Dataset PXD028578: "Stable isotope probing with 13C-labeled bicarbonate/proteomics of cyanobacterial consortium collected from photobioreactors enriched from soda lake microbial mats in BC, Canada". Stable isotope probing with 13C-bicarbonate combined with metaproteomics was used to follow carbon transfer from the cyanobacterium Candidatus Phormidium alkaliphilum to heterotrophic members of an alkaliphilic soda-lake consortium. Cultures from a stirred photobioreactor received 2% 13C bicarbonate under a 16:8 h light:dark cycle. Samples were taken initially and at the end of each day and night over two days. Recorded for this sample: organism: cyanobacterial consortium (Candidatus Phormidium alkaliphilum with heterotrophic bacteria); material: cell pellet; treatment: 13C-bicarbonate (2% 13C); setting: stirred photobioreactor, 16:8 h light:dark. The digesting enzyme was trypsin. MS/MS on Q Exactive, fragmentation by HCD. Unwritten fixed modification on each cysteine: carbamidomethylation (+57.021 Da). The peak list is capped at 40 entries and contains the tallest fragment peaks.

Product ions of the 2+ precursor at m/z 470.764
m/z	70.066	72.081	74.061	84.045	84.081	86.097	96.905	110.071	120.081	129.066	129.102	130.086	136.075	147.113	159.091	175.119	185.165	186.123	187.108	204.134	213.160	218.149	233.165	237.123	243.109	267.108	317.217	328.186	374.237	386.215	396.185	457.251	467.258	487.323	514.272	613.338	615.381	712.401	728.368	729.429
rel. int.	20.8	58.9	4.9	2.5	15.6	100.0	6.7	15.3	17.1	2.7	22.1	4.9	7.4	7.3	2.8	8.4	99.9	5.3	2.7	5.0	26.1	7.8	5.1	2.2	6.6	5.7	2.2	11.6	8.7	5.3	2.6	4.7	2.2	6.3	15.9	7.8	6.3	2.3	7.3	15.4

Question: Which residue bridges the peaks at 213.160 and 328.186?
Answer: Measured gap 115.026 versus residue mass 115.027: a match to aspartate (D).

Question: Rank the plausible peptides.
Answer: VLDVGAGPGR
ID confidence: confident, 99%

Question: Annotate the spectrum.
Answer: 70.066 imm(P), 72.081 imm(V), 86.097 imm(L/I), 129.066 int. GA, 175.119 y1+, 185.165 a2+, 213.160 b2+, 328.186 b3+, 386.215 y4+, 457.251 y5+, 514.272 y6+, 613.338 y7+, 728.368 y8+

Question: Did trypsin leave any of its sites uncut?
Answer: No missed sites.